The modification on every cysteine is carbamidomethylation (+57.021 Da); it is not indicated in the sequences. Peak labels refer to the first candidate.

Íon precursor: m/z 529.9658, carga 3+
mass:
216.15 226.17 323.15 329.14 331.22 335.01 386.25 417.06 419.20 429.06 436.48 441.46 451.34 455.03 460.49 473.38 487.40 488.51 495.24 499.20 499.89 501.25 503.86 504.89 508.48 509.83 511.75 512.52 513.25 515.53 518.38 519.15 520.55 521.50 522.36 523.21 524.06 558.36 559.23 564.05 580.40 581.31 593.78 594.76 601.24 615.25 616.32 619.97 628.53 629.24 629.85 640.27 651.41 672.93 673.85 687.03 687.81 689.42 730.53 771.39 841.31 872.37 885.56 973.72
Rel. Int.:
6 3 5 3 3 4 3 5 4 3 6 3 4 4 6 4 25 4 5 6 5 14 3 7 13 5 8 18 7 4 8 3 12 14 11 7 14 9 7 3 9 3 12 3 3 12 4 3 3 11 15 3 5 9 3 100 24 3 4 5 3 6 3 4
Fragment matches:
b2: 216.15
y2-H2O: 226.17
b3: 331.22
b5: 473.38
y10(2+): 487.40
y16(3+): 501.25
b11(2+): 504.89
precursor-H2O(3+): 524.06
y12(2+): 558.36
y6: 580.40
y6+i: 581.31
y13(2+): 593.78
b7: 615.25
b7+i: 616.32
y14(2+): 629.85
y7: 651.41
b15(2+): 672.93
y15(2+): 687.03
y10: 973.72
Ranked matches:
1. SKDAAAAPPKAPAPAPK	99%
Modifications: none; Formula: C71H118N20O21; Calculated mass: 1586.8780 Da; Mass error: -1.6 ppm; Backbone bonds with an ion: 9 of 16; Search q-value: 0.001; Protein: Mitochondrial proton/calcium exchanger protein (CHLRE_15g639150v5, A0A2K3CWS2); Order taken from the database: P8-K10, P12-A15, P16-K17

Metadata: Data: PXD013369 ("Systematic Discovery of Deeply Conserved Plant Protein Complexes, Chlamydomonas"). Derived from Chlamydomonas reinhardtii. Native lysis (liquid N2 grinding, freeze-thaw, NP40 buffer, sonication) or CelLytic PN nuclear extraction; SEC (BioSep-SEC-s4000) or mixed-bed ion exchange (PolyWAX-PolyWAX-PolyCAT); trypsin digestion (SP3 or in solution); C18 desalting; 75 min topspeed CID LC-MS/MS on Orbitrap Fusion or Fusion Lumos. Sample details: run type: fraction series; strain: UTEX 2337 (cell wall-less); material: whole cells; extract: nuclear extract (CelLytic PN kit); method: size exclusion fractionation (BioSep-SEC-s4000), Orbitrap Fusion; fraction: 14. Proteins were digested with trypsin. Fragment tolerance: 0.5 m/z.